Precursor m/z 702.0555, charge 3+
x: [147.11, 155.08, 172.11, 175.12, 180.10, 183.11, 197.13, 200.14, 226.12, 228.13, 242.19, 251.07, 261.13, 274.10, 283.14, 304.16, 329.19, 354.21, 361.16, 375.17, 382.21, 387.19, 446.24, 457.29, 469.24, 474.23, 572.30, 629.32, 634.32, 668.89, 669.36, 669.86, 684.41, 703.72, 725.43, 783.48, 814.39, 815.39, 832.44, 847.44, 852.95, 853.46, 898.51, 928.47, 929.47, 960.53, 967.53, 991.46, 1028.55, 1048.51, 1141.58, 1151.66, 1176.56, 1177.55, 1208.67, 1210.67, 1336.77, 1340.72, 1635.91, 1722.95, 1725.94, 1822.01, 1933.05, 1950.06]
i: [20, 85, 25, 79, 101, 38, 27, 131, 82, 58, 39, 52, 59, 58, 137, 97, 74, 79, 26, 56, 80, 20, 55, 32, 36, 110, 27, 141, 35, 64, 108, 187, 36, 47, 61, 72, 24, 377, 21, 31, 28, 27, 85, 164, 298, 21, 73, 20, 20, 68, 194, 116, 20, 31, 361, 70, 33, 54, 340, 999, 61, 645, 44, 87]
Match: GPQVSGELKGPGVDVNLKGPR [99%]
Modifications: none | Precursor error: +0.5 ppm | Share of listed intensity explained: 59% | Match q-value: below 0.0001 | Source protein: Neuroblast differentiation-associated protein AHNAK (AHNAK, Q09666) | Protein positions: 5426-5446 | Species: Homo sapiens | Observed mass: 2103.145 Da
Peaks accounted for: 175.12 (y1) | 329.19 (y3) | 457.29 (y4) | 684.41 (y6) | 783.48 (y7) | 898.51 (y8) | 1151.66 (y11) | 1208.67 (y12) | 1336.77 (y13) | 668.89 (y13++) | 725.43 (y14++) | 1635.91 (y16) | 1722.95 (y17) | 1822.01 (y18) | 1950.06 (y19) | 155.08 (b2) | 283.14 (b3) | 382.21 (b4) | 469.24 (b5) | 853.46 (y17-NH3++) | 1933.05 (y19-NH3) | 354.21 (a4) | 200.14 (int. QV-CO) | 226.12 (int. PQ) | 228.13 (int. QV) | 242.19 (int. LK) | 274.10 (int. SGE) | 387.19 (int. SGEL)

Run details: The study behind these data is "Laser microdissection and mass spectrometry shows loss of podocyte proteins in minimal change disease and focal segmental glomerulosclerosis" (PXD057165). The sample originates from Homo sapiens. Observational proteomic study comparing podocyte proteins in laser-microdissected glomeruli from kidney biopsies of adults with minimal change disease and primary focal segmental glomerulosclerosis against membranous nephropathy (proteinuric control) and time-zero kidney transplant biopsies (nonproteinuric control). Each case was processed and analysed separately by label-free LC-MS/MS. Sample conditions: material: kidney glomeruli (laser-microdissected, FFPE biopsy); clinical group: membranous nephropathy. Enzymatic digestion was performed using trypsin. Spectrometer: Q Exactive.